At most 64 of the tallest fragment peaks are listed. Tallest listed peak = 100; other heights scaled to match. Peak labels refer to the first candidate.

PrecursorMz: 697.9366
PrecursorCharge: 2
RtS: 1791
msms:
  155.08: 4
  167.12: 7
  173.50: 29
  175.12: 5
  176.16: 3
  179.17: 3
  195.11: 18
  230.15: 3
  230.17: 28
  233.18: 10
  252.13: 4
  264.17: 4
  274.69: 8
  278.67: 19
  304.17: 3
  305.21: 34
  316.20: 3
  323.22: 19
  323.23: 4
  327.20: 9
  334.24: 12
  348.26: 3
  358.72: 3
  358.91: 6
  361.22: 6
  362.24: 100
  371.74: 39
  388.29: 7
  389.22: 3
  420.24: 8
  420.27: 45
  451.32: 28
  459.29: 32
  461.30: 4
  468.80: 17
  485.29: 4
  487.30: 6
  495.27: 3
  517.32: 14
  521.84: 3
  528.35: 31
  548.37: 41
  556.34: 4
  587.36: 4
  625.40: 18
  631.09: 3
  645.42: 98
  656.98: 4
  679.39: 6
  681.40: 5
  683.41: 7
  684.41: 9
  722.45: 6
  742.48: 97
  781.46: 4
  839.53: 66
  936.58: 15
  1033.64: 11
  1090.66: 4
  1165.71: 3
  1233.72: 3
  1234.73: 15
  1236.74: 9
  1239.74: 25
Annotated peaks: 451.32 y_1, 548.37 y_2, 645.42 y_3, 742.48 y_4, 371.74 y_4++, 839.53 y_5, 420.27 y_5++, 936.58 y_6, 468.80 y_6++, 1033.64 y_7, 517.32 y_7++, 362.24 b_1, 459.29 b_2, 556.34 b_3, 334.24 a_1, 528.35 a_3, 167.12 int. PP-CO, 195.11 int. PP, 389.22 int. PPPP, 305.21 cleaved tag
Best candidate: [TMTpro]-GPPPPPPK[TMTpro], 0.99
Mods: a TMTpro tag on the N-terminus and a TMTpro tag on K8; Elemental formula: C54[13C]14H109N11[15N]4O15; Theoretical neutral mass: 1393.8579 Da; Backbone bonds with an ion: 7 of 7; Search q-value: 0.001; Stretches of unproven order: none

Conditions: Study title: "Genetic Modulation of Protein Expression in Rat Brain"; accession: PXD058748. The specimen is from Rattus norvegicus. Sample details: material: whole brain. Proteins were proteolysed with trypsin. The fragmentation method was HCD, and the measurements were made on Orbitrap Fusion.